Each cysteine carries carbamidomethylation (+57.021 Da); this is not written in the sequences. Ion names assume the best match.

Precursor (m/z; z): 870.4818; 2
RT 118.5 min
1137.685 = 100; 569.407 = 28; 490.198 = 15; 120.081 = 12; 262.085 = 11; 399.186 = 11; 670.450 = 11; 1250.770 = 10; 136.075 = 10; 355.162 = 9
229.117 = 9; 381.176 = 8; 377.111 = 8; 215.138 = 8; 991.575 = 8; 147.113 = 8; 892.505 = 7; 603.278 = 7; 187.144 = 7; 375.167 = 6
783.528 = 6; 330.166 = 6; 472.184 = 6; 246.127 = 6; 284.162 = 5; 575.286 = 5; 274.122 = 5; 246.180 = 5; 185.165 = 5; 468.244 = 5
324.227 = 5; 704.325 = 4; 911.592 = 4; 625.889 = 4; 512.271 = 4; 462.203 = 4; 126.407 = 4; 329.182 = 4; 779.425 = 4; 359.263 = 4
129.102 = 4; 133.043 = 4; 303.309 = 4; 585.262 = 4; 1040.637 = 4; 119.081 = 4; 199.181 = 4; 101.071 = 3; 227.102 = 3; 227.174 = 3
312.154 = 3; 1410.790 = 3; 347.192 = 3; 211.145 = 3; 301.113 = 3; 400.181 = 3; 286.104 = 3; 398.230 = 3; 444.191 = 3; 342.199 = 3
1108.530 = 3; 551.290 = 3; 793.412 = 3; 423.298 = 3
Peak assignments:
ion	m/z
y10	1137.685
y5	569.407
b4	490.198
int TC	262.085
y6	670.450
y11	1250.770
int PEQ	355.162
b2	229.117
int DTC	377.111
int LT	215.138
y1	147.113
b5	603.278
int LT-CO	187.144
int TCL	375.167
y7	783.528
b3	330.166
b4-H2O	472.184
int CL-CO	246.127
a5	575.286
int CL	274.122
y2	246.180
int LPEQ	468.244
int PLL	324.227
y8	911.592
y11++	625.889
a4	462.203
y3	359.263
y1-H2O	129.102
C(cam) immonium	133.043
b5-H2O	585.262
y9	1040.637
int LL-CO	199.181
Q immonium	101.071
int PE	227.102
int LL	227.174
b3-H2O	312.154
y12	1410.790
int LP	211.145
int PLLV	423.298
Candidate: LDTCLPEQLTPLLVK
Chance of being right: 99%
PTMs: only the fixed ones
Theoretical neutral mass: 1738.9539 Da
Bond coverage: 12 of 14
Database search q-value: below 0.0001
Residues whose order the peaks leave open: L1-D2, P11-L12

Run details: The peptides result from digestion with trypsin. Fragmentation method: HCD.